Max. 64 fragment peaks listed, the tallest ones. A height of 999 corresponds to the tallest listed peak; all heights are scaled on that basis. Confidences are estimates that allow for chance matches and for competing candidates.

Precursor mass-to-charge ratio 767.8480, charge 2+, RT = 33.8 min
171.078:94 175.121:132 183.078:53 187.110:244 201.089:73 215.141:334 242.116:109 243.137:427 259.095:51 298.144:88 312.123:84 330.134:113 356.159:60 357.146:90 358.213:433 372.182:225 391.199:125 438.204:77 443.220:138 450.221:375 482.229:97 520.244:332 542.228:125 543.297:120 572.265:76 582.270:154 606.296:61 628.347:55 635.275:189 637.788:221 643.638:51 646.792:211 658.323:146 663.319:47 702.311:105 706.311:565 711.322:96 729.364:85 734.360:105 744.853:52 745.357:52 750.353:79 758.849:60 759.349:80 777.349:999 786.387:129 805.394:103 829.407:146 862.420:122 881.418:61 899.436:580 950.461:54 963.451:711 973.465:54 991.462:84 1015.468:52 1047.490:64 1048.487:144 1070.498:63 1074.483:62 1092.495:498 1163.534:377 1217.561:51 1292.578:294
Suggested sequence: LEEAEK(cm)AADESER (leaning)
Ions assigned:
- y1+, 175.121
- EA-H2O internal, 183.078
- EA internal, 201.089
- a2+, 215.141
- b2+, 243.137
- EE internal, 259.095
- EEA-H2O internal, 312.123
- EEA internal, 330.134
- b3+, 372.182
- y3+, 391.199
- b4+, 443.220
- y8++, 482.229
- y4+, 520.244
- b5+, 572.265
- y10++, 582.270
- y5+, 635.275
- y11-H2O++, 637.788
- y11++, 646.792
- y12-H2O++, 702.311
- y6+, 706.311
- prec-H2O++, 758.849
- prec-NH3++, 759.349
- y7+, 777.349
- b7+, 829.407
- y8+, 963.451
- b9+, 1015.468
- y9-H2O+, 1074.483
- y9+, 1092.495
- y10+, 1163.534
- y11+, 1292.578

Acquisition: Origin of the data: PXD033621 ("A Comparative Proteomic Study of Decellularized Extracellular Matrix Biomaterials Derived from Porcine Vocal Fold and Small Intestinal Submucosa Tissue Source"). Taxon: Sus scrofa. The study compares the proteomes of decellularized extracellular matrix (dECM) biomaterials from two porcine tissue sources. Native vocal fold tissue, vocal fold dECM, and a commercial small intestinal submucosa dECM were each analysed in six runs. Conditions of this sample: material: small intestinal submucosa; treatment: decellularized (commercial). The digesting enzyme was trypsin. The measurements were made on Orbitrap Fusion.